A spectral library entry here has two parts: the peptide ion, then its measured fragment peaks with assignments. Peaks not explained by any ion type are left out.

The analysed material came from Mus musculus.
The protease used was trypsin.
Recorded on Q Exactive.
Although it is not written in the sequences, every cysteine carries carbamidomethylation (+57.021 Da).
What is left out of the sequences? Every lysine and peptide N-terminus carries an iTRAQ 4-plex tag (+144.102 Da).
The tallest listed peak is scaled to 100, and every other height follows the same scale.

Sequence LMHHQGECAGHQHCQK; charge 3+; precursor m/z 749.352
110.07;100 immonium H
145.11;44 intact tag
258.19;24 b1
266.12;33 internal AGH
291.21;53 y1
402.25;22 y2-NH3
419.27;20 y2
498.30;35 a3
526.29;20 b3
579.30;78 y3
635.36;15 a4
663.35;14 b4
716.37;64 y4
743.68;16 prec-NH3(3+)
791.41;18 b5
827.40;18 y5-NH3
860.88;17 y13(2+)
1455.61;14 y11
Match probability: 99%